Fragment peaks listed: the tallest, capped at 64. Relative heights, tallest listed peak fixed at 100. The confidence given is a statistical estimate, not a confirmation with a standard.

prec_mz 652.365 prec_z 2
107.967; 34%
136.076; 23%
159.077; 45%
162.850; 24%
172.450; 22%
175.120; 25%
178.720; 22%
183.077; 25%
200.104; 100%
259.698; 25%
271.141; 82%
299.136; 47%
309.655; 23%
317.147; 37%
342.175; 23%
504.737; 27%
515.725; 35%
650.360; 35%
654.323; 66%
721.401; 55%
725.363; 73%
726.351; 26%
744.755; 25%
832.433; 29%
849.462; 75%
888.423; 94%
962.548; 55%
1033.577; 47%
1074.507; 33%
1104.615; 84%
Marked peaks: 650.36 = y5; 721.40 = y6; 849.46 = y7; 962.55 = y8; 1033.58 = y9; 1104.62 = y10; 200.10 = b2; 271.14 = b3; 342.18 = b4; 832.43 = y7-NH3; 183.08 = b2-NH3
Proposed peptide: AQAALQAQQVNR(+6.02) (confident, 99%)
Modified residues: a heavy SILAC label on R12
Share of listed intensity explained: 46%
Bonds covered: 6 of 11
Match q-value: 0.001
Protein: Transcription initiation factor TFIID subunit 6 (TAF6, P49848)
Residues: 468-479
Precursor neutral mass: 1302.715 Da
Stretches of unproven order: A1-Q2, Q8-R12

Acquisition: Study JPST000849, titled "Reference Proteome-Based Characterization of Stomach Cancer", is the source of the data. This sample is of Homo sapiens origin. Quantitative proteomic characterization of stomach (gastric) cancer cell lines using a SILAC-labelled reference proteome as an internal standard. Several gastric cancer cell lines (SNU-1, SNU-5, SNU-16, MKN-45, MKN-74) were analysed with replicates and peptide fractionation. The proteins underwent trypsin digestion. Mass spectrometer Q Exactive, fragmentation HCD.